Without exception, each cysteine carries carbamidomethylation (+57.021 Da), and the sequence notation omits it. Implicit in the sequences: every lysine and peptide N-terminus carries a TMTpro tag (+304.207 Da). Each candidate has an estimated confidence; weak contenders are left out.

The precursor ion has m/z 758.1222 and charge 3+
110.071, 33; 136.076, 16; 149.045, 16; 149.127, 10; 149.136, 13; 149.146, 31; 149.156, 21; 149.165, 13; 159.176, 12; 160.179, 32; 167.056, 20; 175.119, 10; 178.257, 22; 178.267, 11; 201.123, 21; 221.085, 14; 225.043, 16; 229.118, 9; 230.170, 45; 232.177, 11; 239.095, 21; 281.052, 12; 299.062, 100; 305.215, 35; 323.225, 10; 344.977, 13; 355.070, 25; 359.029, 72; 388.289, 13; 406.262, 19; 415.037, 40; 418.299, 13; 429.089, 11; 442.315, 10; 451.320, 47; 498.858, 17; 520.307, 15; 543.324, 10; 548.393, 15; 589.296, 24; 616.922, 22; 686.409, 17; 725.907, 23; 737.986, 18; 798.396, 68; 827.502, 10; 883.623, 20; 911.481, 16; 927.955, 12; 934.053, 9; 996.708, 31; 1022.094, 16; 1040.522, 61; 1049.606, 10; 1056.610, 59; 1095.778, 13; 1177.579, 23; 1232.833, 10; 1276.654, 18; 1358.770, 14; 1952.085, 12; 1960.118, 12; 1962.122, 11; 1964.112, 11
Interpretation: TNYDIEHVIKK
ID confidence: 99%
PTMs: only the fixed ones | Mass error: +1.7 ppm | Matched intensity: 38% | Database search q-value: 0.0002 | From protein: Annexin A6 (Anxa6, P14824) | Protein's organism: Mus musculus
Labelled peaks:
110.071, 33 [immonium H]; 136.076, 16 [immonium Y]; 149.045, 16 [n/a]; 149.127, 10 [n/a]; 149.136, 13 [n/a]; 149.146, 31 [n/a]; 149.156, 21 [n/a]; 149.165, 13 [n/a]; 159.176, 12 [n/a]; 160.179, 32 [n/a]; 167.056, 20 [n/a]; 175.119, 10 [n/a]; 178.257, 22 [n/a]; 178.267, 11 [n/a]; 201.123, 21 [n/a]; 221.085, 14 [n/a]; 225.043, 16 [n/a]; 229.118, 9 [n/a]; 230.170, 45 [n/a]; 232.177, 11 [n/a]; 239.095, 21 [n/a]; 281.052, 12 [n/a]; 299.062, 100 [n/a]; 305.215, 35 [whole tag]; 323.225, 10 [n/a]; 344.977, 13 [n/a]; 355.070, 25 [n/a]; 359.029, 72 [n/a]; 388.289, 13 [n/a]; 406.262, 19 [b1]; 415.037, 40 [n/a]; 418.299, 13 [n/a]; 429.089, 11 [n/a]; 442.315, 10 [y2 2+]; 451.320, 47 [y1]; 498.858, 17 [y3 2+]; 520.307, 15 [b2]; 543.324, 10 [n/a]; 548.393, 15 [y4 2+]; 589.296, 24 [b7 2+]; 616.922, 22 [y5 2+]; 686.409, 17 [n/a]; 725.907, 23 [n/a]; 737.986, 18 [y7 2+]; 798.396, 68 [b4]; 827.502, 10 [n/a]; 883.623, 20 [y2]; 911.481, 16 [b5]; 927.955, 12 [n/a]; 934.053, 9 [y10 2+]; 996.708, 31 [y3]; 1022.094, 16 [n/a]; 1040.522, 61 [b6]; 1049.606, 10 [n/a]; 1056.610, 59 [n/a]; 1095.778, 13 [y4]; 1177.579, 23 [b7]; 1232.833, 10 [y5]; 1276.654, 18 [b8]; 1358.770, 14 [n/a]; 1952.085, 12 [n/a]; 1960.118, 12 [n/a]; 1962.122, 11 [n/a]; 1964.112, 11 [n/a]

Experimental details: The sample originates from Mus musculus. Experimental condition: material: heart. Digestion enzyme: trypsin. Instrument used: Orbitrap Fusion Lumos. Fragmentation used: HCD.